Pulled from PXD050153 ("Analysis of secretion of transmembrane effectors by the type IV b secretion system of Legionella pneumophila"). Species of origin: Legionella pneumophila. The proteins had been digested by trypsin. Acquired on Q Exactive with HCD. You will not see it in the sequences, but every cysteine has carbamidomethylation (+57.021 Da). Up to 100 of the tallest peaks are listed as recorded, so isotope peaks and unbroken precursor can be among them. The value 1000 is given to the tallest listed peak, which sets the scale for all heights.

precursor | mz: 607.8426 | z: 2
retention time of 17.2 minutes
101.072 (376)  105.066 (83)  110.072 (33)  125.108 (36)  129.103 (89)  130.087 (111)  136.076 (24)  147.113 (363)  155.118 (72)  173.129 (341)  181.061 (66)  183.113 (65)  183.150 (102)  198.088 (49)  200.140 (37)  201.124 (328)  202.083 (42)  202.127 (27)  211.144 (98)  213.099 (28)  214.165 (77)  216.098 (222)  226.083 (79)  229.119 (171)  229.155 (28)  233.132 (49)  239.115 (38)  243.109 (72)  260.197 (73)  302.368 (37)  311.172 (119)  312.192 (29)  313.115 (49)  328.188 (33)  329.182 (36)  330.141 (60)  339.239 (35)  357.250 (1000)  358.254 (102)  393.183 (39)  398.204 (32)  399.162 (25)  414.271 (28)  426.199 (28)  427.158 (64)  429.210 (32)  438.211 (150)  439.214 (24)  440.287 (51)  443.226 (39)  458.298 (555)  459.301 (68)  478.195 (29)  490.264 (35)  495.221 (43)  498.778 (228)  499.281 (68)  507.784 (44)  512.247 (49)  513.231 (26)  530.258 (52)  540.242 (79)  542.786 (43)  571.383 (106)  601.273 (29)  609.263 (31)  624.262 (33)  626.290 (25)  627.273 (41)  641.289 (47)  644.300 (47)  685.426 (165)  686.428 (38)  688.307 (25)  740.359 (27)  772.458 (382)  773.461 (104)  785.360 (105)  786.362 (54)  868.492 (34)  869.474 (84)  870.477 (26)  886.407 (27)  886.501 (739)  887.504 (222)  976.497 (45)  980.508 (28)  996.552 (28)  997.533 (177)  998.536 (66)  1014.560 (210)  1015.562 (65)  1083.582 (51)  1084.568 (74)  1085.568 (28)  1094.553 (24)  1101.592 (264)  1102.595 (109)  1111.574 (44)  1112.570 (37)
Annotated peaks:
imm(Q) 101.072
y1-H2O 129.103
y1-NH3 130.087
y1 147.113
a2 173.129
b2-H2O 183.113
PI-CO internal 183.150
SQ-H2O internal 198.088
b2 201.124
NS internal 202.083
b2 13C 202.127
PI internal 211.144
SQ internal 216.098
QN internal 243.109
y2 260.197
b3-H2O 311.172
ITP internal 312.192
b3 329.182
SQN internal 330.141
y3-H2O 339.239
y3 357.250
y3 13C 358.254
b4-NH3 426.199
NSNI internal 429.210
y4-H2O 440.287
b4 443.226
y4 458.298
y4 13C 459.301
y9-H2O++ 498.778
y9-H2O++ 13C 499.281
y9++ 507.784
b5-H2O 512.247
b5-NH3 513.231
b5 530.258
y10-NH3++ 542.786
y5 571.383
b6-H2O 626.290
b6-NH3 627.273
b6 644.300
y6 685.426
y6 13C 686.428
b7-NH3 740.359
y7 772.458
y7 13C 773.461
y8-H2O 868.492
y8-NH3 869.474
y8-NH3 13C 870.477
y8 886.501
y8 13C 887.504
y9-H2O 996.552
y9-NH3 997.533
y9-NH3 13C 998.536
y9 1014.560
y9 13C 1015.562
y10-H2O 1083.582
y10-NH3 1084.568
y10-NH3 13C 1085.568
y10 1101.592
y10 13C 1102.595
Top candidate: LSQNSNITPIK
Posterior probability: 0.99
Modified residues: none
Calculated mass: 1213.6667 Da
Bond coverage: 10 of 10
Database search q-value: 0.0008
Neutral mass: 1213.671 Da
Order not shown by the fragments: none